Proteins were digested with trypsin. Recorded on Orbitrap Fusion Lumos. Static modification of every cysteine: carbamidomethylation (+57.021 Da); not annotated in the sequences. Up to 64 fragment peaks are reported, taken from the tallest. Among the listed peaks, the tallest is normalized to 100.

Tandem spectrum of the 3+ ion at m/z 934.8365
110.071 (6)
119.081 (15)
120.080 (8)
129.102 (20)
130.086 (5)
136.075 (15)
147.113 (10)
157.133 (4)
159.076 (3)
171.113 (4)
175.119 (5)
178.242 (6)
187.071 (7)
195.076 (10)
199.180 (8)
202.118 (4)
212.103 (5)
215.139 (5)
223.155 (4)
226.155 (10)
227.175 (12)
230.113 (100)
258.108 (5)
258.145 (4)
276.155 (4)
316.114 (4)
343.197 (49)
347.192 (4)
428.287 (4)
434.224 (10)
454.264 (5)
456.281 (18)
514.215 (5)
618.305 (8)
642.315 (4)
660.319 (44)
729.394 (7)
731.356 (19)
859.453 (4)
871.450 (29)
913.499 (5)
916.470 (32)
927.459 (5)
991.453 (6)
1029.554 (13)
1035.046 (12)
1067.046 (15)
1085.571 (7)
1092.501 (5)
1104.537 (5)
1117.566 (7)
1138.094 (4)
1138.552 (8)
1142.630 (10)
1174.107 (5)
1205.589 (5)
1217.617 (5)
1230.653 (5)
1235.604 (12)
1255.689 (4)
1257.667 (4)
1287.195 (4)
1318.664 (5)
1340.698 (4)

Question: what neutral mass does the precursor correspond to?
Multiplying (m/z − 1.00728) by 3 gives a neutral mass of 2801.488 Da.

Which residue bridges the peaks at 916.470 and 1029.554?
The match is leucine or isoleucine (L/I): gap 113.084, residue mass 113.084.

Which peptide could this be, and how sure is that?
TQIIITPKLDQFM(ox)DLIGKAPESAEK
P(correct): 99%
Other contenders: none in contention

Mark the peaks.
ion	m/z
b2	230.11
b3	343.20
y6	660.32
y9	916.47
y1-H2O	129.10
y7	731.36
b4	456.28
y19²⁺	1067.05
y10	1029.55
y19-CH4SO²⁺	1035.05
int(II)	227.18
int(PK)	226.16
y11	1142.63
y4	434.22
y1	147.11
int(II-CO)	199.18
immonium F	120.08
y20-CH4SO²⁺	1085.57
y20²⁺	1117.57
int(PKLDQF)	729.39
b2-H2O	212.10
y21²⁺	1174.11
int(PESAE)	514.22
y22²⁺	1230.65
int(PKLD)	454.26
y1-NH3	130.09
parent-CH4SO³⁺	913.50
int(IT)	215.14
y23²⁺	1287.20
y2-H2O	258.15
y12	1257.67
y13-CH4SO	1340.70
y8	859.45
a2	202.12
y2	276.16
int(IG)	171.11
y3	347.19
a4	428.29
int(SA)	159.08

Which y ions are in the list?
y1, y2, y3, y4, y6, y7, y8, y9, y10, y11, y12, y19, y20, y21, y22 and y23.